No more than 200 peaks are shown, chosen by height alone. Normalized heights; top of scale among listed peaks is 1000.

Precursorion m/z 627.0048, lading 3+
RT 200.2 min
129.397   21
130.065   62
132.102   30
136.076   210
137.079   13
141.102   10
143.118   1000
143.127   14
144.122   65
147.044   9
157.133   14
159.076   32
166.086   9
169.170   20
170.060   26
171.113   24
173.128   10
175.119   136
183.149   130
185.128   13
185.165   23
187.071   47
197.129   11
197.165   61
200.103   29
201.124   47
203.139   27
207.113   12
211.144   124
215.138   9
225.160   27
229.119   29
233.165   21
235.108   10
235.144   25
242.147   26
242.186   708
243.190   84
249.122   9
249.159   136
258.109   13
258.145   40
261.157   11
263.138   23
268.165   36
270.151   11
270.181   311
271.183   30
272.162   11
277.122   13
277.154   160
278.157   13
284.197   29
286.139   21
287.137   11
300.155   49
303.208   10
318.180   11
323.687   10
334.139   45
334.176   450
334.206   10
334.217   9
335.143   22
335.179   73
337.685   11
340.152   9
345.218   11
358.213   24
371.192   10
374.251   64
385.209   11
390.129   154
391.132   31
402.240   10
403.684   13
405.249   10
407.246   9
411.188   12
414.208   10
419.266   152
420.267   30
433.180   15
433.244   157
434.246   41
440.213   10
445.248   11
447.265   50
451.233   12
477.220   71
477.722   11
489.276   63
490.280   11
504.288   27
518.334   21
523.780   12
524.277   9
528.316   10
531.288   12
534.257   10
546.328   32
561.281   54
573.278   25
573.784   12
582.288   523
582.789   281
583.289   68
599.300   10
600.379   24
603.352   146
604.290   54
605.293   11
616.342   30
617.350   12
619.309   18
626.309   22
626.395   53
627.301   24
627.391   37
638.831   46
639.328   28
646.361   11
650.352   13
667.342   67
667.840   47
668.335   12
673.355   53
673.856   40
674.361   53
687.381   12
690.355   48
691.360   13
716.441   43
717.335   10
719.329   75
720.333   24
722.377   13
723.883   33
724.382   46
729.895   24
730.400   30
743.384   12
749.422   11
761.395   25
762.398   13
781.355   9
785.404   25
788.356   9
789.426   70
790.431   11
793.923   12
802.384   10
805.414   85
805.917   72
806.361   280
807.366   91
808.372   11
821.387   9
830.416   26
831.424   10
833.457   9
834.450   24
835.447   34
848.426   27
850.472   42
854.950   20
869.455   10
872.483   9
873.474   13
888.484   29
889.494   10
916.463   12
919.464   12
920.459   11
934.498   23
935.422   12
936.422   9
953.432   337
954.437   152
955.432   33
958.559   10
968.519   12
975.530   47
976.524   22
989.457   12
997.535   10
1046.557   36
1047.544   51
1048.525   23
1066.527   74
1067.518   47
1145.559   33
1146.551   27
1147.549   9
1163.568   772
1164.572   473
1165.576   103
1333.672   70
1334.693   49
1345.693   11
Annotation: y(1)+ +R 175.119 | y(3)+ +AK 374.251 | y(4)+ +D 489.276 | y(6)+ +DD 719.329 | y(7)+ +S 806.361 | y(7)++ 403.684 | y(8)+ +F 953.432 | y(8)++ 477.220 | y(10)+ +PL 1163.568 | y(10)++ 582.288 | y(11)++ +L 638.831 | y(12)+ +G 1333.672 | y(12)++ 667.342 | y(13)++ +L 723.883 | y(14)++ +Y 805.414 | y(15)++ +V 854.950 | b(1)+ +(cam)-I 171.113 | b(2)+ +V 270.181 | b(3)+ +Y 433.244 | b(4)+ +L 546.328 | b(5)+ +G 603.352 | y(7)-H2O+ 788.356 | y(8)-H2O+ 935.422 | y(10)-H2O+ 1145.559 | y(10)-H2O++ 573.278 | b(4)-H2O+ 528.316 | a(1)+ 143.118 | a(2)+ 242.186 | a(3)+ 405.249 | a(4)+ 518.334 | DA-CO internal 159.076 | LP-CO internal 183.149 | DA internal 187.071 | FS-CO internal 207.113 | LP internal 211.144 | FS internal 235.108 | VY-CO internal 235.144 | YL-CO internal 249.159 | VY internal 263.138 | GLP internal 268.165 | YL internal 277.154 | LGL internal 284.197 | YLG internal 334.176 | PLF internal 358.213 | PLFS internal 445.248 | immonium Y 136.076 | immonium Y M+1 137.079 | a(1)+ M+1 144.122 | a(2)+ M+1 243.190 | b(2)+ M+1 271.183 | YL internal M+1 278.157 | b(3)+ M+1 434.246 | y(8)++ M+1 477.722 | y(4)+ M+1 490.280 | y(10)-H2O++ M+1 573.784 | y(10)++ M+1 582.789 | y(10)++ M+2 583.289 | y(11)++ M+1 639.328 | y(12)++ M+1 667.840 | y(6)+ M+1 720.333 | y(13)++ M+1 724.382 | y(14)++ M+1 805.917 | y(7)+ M+1 807.366 | y(7)+ M+2 808.372 | y(8)-H2O+ M+1 936.422 | y(8)+ M+1 954.437 | y(10)+ M+1 1164.572 | y(10)+ M+2 1165.576
Peptide matches: {"(cam)-IVYLGLPLFSDDDAKR": "90%"}
Mods: carbamidomethylation on the N-terminus | Formula: C86H135N21O26 | Calculated mass: 1877.9887 Da | Precursor mass error: +2.1 ppm | Intensity explained: 72% | Bonds covered: 12 of 15

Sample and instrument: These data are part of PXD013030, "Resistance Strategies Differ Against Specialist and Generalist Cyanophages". Experimental condition: organism: Synechococcus; treatment: cyanophage infection. The protease used was trypsin. Which instrument and fragmentation? Q Exactive and HCD.